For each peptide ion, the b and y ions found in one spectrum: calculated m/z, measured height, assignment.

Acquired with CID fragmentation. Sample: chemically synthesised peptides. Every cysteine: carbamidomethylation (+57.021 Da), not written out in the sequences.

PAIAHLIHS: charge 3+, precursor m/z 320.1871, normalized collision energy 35
106.050 11 y1
169.097 15 b2
235.142 9 y4(2+)
243.109 14 y2
245.642 91 b5(2+)
282.181 8 b3
302.184 20 b6(2+)
303.672 20 y5(2+)
339.190 23 y6(2+)
353.218 18 b4
356.193 20 y3
358.726 6 b7(2+)
395.732 74 y7(2+)
427.256 45 b8(2+)
431.251 100 y8(2+)
469.277 41 y4
490.277 20 b5
603.361 4 b6
606.336 4 y5
677.373 3 y6
716.445 3 b7

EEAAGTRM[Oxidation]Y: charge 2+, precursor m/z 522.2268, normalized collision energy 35
182.081 7 y1
259.092 8 b2
329.117 15 y2
330.130 7 b3
357.666 11 y6(2+)
393.184 20 y7(2+)
401.167 7 b4
431.690 10 b8(2+)
458.188 3 b5
485.218 26 y3
586.265 20 y4
643.287 100 y5
714.324 30 y6
715.337 15 b7
785.361 21 y7
862.372 2 b8

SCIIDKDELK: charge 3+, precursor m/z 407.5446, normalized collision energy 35
130.602 1 y2(2+)
147.113 2 y1
248.070 23 b2
260.197 15 y2
316.684 6 y5(2+)
359.184 2 b6(2+)
361.154 6 b3
374.198 7 y6(2+)
389.239 6 y3
416.697 3 b7(2+)
430.740 26 y7(2+)
474.238 3 b4
481.218 7 b8(2+)
487.282 100 y8(2+)
504.266 6 y4
537.760 2 b9(2+)
567.297 22 y9(2+)
589.265 2 b5
747.388 5 y6

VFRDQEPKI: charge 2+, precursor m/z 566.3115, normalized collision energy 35
247.144 1 b2
260.197 4 y2
357.250 39 y3
403.245 3 b3
436.717 8 b7(2+)
443.243 2 y7(2+)
486.292 2 y4
500.764 14 b8(2+)
516.777 5 y8(2+)
518.272 28 b4
614.351 11 y5
646.331 10 b5
729.378 1 y6
775.373 100 b6
872.426 5 b7
885.479 1 y7
1000.521 2 b8

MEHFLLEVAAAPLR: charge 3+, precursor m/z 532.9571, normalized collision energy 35
175.119 3 y1
193.132 2 y3(2+)
228.650 1 y4(2+)
261.090 2 b2
264.169 2 y5(2+)
288.203 3 y2
299.687 11 y6(2+)
349.221 9 y7(2+)
385.256 68 y3
386.197 11 b6(2+)
398.149 1 b3
413.743 4 y8(2+)
450.718 7 b7(2+)
456.293 68 y4
470.285 22 y9(2+)
500.252 65 b8(2+)
526.827 4 y10(2+)
527.330 100 y5
571.289 70 b10(2+)
598.367 43 y6
606.808 61 b11(2+)
655.334 2 b12(2+)
658.302 1 b5
668.890 1 y12(2+)
697.436 6 y7
711.876 2 b13(2+)
733.412 1 y13(2+)
771.386 6 b6
826.478 2 y8
900.428 14 b7
939.562 4 y9
999.497 10 b8
1070.534 2 b9

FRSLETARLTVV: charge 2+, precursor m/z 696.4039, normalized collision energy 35
217.155 4 y2
304.177 22 b2
391.209 7 b3
481.264 52 b8(2+)
504.293 7 b4
537.806 7 b9(2+)
587.388 11 y5
588.330 52 b10(2+)
622.870 15 y11(2+)
633.336 70 b5
637.864 52 b11(2+)
658.425 19 y6
734.383 11 b6
759.472 85 y7
805.420 19 b7
888.515 30 y8
1001.599 26 y9
1088.631 100 y10

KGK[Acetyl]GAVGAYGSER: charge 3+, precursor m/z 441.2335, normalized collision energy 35
175.119 3 y1
224.611 1 y4(2+)
292.182 6 b6(2+)
304.162 5 y2
306.143 54 y5(2+)
320.692 8 b7(2+)
341.661 6 y6(2+)
356.229 88 b3
370.172 24 y7(2+)
391.194 19 y3
413.251 3 b4
419.706 9 y8(2+)
448.215 100 y4
455.225 6 y9(2+)
466.253 22 b10(2+)
484.288 9 b5
509.769 6 b11(2+)
574.291 3 b12(2+)
583.356 23 b6
597.299 4 y12(2+)
611.278 47 y5
640.378 13 b7
682.315 4 y6
711.415 46 b8
739.337 6 y7

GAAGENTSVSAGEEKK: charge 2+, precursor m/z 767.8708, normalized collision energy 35
386.167 1 b5
533.293 1 y4
590.314 3 y5
639.812 3 y12(2+)
661.352 3 y6
668.323 6 y13(2+)
694.818 12 b15(2+)
703.842 100 y14(2+)
739.360 1 y15(2+)
748.384 9 y7
847.452 3 y8
934.484 5 y9
1035.532 3 y10
1149.575 5 y11
1260.534 2 b14
1388.629 2 b15

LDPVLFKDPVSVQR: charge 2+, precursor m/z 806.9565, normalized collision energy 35
425.239 2 b4
489.278 3 y4
538.324 5 b5
594.840 3 y10(2+)
685.399 46 y6
692.901 100 y12(2+)
750.414 1 y13(2+)
800.426 5 y7
928.521 21 y8
1075.589 14 y9
1188.674 5 y10